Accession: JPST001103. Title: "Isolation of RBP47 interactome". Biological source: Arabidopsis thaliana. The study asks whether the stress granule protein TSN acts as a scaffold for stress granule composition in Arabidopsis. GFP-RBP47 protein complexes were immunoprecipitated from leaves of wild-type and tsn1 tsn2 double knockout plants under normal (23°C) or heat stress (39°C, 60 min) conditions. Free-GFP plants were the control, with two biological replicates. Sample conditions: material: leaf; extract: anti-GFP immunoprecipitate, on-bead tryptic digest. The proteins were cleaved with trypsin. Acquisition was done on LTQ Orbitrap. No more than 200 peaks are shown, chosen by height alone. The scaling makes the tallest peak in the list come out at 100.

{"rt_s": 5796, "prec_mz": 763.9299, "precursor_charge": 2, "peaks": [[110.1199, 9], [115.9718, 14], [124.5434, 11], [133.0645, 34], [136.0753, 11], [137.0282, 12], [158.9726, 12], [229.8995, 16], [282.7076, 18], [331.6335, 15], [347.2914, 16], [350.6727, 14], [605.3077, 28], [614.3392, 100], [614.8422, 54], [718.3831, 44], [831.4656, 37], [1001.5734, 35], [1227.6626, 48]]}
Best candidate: VSLPEGLLLQSQSR
Estimated confidence: probable, 90%
PTMs: none | Cleavages seen: 5 of 13 | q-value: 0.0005 | Measured neutral mass: 1525.845 Da | Order not fixed by the main ion series: V1-L3, P4-E5, G6-L7, Q10-R14
Fragment annotation:
- 605.31: y5
- 718.38: y6
- 831.47: y7
- 1001.57: y9
- 1227.66: y11
- 614.34: y11++
- 614.84: y11++ M+1